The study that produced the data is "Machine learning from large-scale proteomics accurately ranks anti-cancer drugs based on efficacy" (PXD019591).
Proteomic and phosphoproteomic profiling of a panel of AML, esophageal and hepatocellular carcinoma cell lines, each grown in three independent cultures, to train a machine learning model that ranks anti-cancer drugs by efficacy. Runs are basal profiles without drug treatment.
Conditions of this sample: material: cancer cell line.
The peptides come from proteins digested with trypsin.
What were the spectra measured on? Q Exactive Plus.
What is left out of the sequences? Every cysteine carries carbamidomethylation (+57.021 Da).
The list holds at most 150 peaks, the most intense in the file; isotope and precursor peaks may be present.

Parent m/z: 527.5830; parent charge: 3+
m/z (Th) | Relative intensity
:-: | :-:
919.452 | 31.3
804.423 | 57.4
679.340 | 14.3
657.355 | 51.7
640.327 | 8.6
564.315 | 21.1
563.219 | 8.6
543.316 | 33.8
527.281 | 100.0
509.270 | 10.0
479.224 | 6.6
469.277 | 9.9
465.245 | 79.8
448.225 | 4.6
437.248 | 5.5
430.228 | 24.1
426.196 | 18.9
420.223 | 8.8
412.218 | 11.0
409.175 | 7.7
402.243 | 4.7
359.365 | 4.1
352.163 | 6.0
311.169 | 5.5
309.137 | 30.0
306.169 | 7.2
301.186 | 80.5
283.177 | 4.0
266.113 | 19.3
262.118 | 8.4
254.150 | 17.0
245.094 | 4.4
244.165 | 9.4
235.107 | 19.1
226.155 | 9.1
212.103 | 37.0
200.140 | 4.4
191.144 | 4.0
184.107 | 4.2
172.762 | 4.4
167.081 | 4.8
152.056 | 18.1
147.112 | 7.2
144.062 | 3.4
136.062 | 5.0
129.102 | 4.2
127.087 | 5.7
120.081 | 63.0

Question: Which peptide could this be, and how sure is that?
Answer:
1) IS[Phospho]APNVDFNLEGPK (prob. 99%)

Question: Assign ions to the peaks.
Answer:
147.112 y1
244.165 y2
301.186 y3
430.228 y4
543.316 y5
657.355 y6
804.423 y7
919.452 y8
563.219 b5
129.102 y1-18
226.155 y2-18
283.177 y3-18
412.218 y4-18
640.327 y6-17
254.150 b3-98
465.245 b5-98
564.315 b6-98
679.340 b7-98
184.107 internal PN-28
212.103 internal PN
262.118 internal FN
311.169 internal PNV
426.196 internal PNVD
120.081 Imm-F

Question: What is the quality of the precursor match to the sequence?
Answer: The expected m/z is 527.5834, making the error -0.7 ppm.

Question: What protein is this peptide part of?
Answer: Neuroblast differentiation-associated protein AHNAK (AHNAK, Q09666), residues 5447 to 5460.

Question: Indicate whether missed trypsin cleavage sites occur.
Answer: Missed sites: 0.